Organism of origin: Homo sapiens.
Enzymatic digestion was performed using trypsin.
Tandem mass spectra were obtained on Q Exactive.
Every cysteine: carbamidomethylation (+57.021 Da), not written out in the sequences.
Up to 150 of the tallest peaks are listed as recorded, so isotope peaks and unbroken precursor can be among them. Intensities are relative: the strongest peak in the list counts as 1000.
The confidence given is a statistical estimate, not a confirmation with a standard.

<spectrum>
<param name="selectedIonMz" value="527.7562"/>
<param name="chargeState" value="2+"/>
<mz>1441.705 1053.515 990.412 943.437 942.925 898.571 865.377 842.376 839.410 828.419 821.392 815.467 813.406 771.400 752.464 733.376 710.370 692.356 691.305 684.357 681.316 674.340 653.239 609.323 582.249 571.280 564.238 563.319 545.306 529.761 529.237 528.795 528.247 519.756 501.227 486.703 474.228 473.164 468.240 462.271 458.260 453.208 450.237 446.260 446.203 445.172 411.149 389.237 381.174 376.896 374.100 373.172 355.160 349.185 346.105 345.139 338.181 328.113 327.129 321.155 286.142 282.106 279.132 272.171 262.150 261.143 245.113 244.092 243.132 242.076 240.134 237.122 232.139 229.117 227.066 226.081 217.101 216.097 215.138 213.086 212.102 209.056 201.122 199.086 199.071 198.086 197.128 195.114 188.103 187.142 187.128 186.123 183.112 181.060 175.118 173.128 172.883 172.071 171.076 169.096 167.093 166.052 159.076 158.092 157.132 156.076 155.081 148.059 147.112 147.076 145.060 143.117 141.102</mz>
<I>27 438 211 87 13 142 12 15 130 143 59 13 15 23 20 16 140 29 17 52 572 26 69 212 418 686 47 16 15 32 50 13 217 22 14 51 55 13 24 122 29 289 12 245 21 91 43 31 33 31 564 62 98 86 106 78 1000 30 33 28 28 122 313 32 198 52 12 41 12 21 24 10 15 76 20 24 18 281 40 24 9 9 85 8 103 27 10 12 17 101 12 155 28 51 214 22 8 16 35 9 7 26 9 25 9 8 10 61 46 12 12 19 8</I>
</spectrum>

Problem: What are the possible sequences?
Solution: TNETYGKLE
Match probability: 0.99
Other candidates: -

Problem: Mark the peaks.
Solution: 148.059 -> y1, 188.103 -> a2, 198.086 -> b2-H2O, 199.071 -> b2-NH3, 216.097 -> b2, 217.101 -> b2 13C, 243.132 -> y2-H2O, 261.143 -> y2, 327.129 -> b3-H2O, 328.113 -> b3-NH3, 345.139 -> b3, 389.237 -> y3, 446.260 -> y4, 609.323 -> y5, 692.356 -> y6-H2O, 710.370 -> y6, 821.392 -> y7-H2O, 839.410 -> y7